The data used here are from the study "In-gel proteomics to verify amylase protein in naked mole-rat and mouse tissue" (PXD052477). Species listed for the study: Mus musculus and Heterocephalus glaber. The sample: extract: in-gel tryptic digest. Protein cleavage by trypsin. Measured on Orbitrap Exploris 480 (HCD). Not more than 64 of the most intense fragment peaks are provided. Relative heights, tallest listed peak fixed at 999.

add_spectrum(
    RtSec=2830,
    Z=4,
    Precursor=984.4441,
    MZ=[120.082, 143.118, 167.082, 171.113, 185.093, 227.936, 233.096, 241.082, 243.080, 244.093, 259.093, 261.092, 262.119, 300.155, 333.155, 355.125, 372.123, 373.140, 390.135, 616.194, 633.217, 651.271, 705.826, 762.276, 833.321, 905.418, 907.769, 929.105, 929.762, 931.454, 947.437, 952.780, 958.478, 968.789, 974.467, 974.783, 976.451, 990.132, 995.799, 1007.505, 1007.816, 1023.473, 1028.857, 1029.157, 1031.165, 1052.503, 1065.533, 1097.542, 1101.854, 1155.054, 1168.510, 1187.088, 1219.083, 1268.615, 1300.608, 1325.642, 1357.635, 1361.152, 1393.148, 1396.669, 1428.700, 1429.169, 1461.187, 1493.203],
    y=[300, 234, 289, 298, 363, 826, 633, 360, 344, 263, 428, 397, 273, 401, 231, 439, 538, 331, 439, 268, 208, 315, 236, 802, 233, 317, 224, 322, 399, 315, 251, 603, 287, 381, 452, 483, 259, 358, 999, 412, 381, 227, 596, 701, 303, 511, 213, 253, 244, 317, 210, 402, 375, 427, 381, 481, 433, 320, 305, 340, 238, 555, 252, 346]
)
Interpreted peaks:
  651.271 y(5)
  1168.510 y(9)
  705.826 y(11)^2+
  1097.542 y(18)^2+
  1155.054 y(19)^2+
  1219.083 y(20)^2+
  1300.608 y(21)^2+
  1357.635 y(22)^2+
  905.418 y(22)^3+
  1393.148 y(23)^2+
  929.105 y(23)^3+
  952.780 y(24)^3+
  1493.203 y(25)^2+
  995.799 y(25)^3+
  1052.503 y(27)^3+
  261.092 b(2)
  390.135 b(3)
  633.217 b(5)
  976.451 y(8)-CH4SO
  1065.533 y(18)-CH4SO^2+
  1187.088 y(20)-CH4SO^2+
  1268.615 y(21)-CH4SO^2+
  1325.642 y(22)-CH4SO^2+
  1361.152 y(23)-CH4SO^2+
  1461.187 y(25)-CH4SO^2+
  243.080 b(2)-H2O
  372.123 b(3)-H2O
  616.194 b(5)-NH3
  762.276 b(6)-H2O
  833.321 b(7)-H2O
  233.096 a(2)
  143.118 internal-AV-CO
  171.113 internal-AV
  241.082 internal-EE-H2O
  244.093 internal-EN
  259.093 internal-EE
  262.119 internal-NF
  300.155 internal-AVE
  333.155 internal-NFA
  355.125 internal-EEN-H2O
  373.140 internal-EEN
  120.082 immonium F
Hits:
1. EMEENFAVEAANYQDTIGRLQDEIQNM(+15.99)KEEM(+15.99)AR | 0.90
PTMs: oxidation on M27 and oxidation on M31; Formula: C162H256N46O62S3; Precursor mass error: +0.4 ppm; Intensity explained: 65%; Bond coverage: 15 of 32; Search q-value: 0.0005; Organism: Heterocephalus glaber